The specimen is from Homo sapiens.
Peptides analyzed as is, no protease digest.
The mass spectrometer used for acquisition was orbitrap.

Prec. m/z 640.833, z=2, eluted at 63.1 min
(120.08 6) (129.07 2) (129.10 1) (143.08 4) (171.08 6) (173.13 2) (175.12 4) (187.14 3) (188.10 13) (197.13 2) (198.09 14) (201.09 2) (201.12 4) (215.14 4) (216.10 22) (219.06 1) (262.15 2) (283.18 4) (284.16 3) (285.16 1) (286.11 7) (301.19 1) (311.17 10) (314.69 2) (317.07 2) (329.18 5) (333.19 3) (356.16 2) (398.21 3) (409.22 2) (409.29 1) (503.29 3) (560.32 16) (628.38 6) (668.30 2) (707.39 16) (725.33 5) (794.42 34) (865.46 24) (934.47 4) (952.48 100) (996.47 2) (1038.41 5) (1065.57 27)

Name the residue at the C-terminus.
Arginine (R)

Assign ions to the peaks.
y1 175.12, y2 262.15, y3 333.19, y5 503.29, y6 560.32, y7 707.39, y8 794.42, y9 865.46, y10 952.48, y11 1065.57, b2 216.10, b3 329.18, y10-H2O 934.47, b2-H2O 198.09, b3-H2O 311.17, b4-H2O 398.21, a2 188.10, a3 301.19, IS-CO internal 173.13, TI-CO internal 187.14, TI-H2O internal 197.13, IS internal 201.12, TI internal 215.14, F immonium 120.08

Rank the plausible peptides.
NTISASFGGLASR
Confidence: 0.99